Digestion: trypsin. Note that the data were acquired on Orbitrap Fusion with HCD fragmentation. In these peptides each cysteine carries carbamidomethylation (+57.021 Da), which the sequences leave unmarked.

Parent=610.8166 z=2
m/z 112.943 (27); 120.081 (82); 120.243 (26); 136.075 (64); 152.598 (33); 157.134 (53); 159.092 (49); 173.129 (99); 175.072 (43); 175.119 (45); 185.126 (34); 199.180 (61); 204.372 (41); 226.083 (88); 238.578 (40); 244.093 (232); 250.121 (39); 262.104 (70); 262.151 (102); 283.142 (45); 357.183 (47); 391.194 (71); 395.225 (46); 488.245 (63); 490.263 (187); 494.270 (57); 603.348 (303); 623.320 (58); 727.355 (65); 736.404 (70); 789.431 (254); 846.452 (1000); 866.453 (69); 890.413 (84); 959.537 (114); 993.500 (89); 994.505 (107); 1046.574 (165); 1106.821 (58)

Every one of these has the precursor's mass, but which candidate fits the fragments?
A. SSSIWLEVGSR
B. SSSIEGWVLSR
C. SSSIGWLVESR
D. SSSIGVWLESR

Pick C, SSSIGWLVESR.

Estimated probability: 0.99
Annotation:
ion	m/z
immonium W	159.092
b2	175.072
y1	175.119
b3-18	244.093
b3	262.104
y2	262.151
b4-18	357.183
y3	391.194
y4	490.263
y5	603.348
y6	789.431
y7	846.452
y8	959.537
y9	1046.574